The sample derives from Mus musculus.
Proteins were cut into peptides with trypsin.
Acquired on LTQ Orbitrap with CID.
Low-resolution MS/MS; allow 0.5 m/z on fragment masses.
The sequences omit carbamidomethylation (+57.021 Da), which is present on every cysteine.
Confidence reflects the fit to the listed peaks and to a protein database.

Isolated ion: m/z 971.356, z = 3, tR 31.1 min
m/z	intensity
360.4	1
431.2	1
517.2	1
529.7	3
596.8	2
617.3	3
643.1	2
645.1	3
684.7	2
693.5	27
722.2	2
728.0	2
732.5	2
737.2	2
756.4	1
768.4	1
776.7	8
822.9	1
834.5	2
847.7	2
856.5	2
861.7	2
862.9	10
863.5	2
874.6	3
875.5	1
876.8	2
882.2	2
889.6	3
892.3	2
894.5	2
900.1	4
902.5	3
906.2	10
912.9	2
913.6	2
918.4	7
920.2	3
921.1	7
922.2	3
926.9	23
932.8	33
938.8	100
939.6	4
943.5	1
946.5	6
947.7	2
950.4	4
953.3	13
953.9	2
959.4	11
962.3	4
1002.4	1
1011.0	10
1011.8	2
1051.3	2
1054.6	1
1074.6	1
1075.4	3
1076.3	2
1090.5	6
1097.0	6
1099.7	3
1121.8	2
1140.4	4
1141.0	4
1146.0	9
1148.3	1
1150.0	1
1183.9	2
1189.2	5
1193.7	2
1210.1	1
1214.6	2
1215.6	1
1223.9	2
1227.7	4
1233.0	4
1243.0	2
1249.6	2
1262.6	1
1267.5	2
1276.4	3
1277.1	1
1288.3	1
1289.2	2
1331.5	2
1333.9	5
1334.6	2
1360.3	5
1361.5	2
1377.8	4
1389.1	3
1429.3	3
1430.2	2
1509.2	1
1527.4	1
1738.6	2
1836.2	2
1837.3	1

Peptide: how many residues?
The peptide has 27 residues.

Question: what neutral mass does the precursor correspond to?
In daltons, 2911.046, from (m/z − 1.00728) × 3.

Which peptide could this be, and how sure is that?
GTSDSSSGNVS(ph)EGDS(ph)PPDSQEDTFHGR
Conf.: 98%
Other contenders: nothing close

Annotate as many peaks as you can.
y5 617.3 | y12++ 693.5 | y13++ 776.7 | y14++ 834.5 | y15++ 862.9 | y17++ 1011.0 | y20++ 1146.0 | y22++ 1233.0 | y23++ 1276.4 | y24++ 1333.9 | y25++ 1377.8 | y13-H3PO4++ 728.0 | y20-H3PO4++ 1097.0 | y21-H3PO4++ 1140.4 | y22-H3PO4++ 1183.9 | y23-H3PO4++ 1227.7 | b12-H3PO4 1090.5 | b19-H2O++ 953.3 | b22-H3PO4++ 1099.7 | p-H3PO4+++ 938.8

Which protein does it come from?
PHD finger protein 10 (Phf10, Q9D8M7), residues 316 to 342.